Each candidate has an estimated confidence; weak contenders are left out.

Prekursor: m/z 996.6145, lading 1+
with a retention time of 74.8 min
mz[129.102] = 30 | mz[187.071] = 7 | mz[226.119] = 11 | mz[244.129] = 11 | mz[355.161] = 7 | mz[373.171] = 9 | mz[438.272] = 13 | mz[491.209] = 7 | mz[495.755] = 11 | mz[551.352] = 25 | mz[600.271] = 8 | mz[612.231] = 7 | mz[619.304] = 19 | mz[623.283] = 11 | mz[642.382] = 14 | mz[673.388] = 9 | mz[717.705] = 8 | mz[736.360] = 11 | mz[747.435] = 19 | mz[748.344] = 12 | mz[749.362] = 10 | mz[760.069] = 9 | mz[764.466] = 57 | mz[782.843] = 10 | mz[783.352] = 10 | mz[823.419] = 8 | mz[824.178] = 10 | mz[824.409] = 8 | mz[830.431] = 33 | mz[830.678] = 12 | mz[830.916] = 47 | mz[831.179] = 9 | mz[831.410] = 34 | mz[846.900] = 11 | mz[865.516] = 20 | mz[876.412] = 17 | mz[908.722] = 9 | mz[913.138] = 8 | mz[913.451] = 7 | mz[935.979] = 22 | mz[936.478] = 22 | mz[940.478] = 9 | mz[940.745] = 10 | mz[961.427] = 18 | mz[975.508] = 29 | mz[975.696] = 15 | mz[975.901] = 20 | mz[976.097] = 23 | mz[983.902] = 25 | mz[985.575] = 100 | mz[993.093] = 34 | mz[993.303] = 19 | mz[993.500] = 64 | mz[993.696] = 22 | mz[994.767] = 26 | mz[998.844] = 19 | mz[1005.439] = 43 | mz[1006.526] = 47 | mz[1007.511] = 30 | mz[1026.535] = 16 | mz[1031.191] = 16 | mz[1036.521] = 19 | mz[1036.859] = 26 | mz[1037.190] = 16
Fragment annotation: 438.272 [b4]; 551.352 [b5]; 673.388 [y7]; 747.435 [b8-NH3]; 764.466 [b8]; 865.516 [b9]
Peptide candidates:
#1 LPINIGGVTL, 90%
Modified residues: none | Molecular formula: C46H81N11O13 | Calculated mass: 995.6015 Da | Backbone bonds with an ion: 5 of 9 | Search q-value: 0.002 | Protein: Transcription factor Sp4 (SP4, Q02446) | Organism: Homo sapiens | Precursor neutral mass: 995.607 Da | Residues the ladder does not order: L1-I3, G6-V8

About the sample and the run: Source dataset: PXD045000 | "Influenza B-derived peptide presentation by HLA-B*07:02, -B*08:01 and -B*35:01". The specimen is from Homo sapiens. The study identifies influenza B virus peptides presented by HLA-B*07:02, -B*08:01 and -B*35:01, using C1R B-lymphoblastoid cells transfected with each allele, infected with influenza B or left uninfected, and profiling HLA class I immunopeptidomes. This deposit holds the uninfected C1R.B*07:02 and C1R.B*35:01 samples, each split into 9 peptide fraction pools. Sample details: strain: C1R.B*35:01; material: B-lymphoblastoid cells; genotype: transfected with HLA-B*35:01; treatment: uninfected; extract: HLA class I peptides immunopurified with W6/32 antibody; fraction: pool 7. Data were acquired on peptides that had not been treated with a protease. Measurements were performed with Q Exactive as the instrument.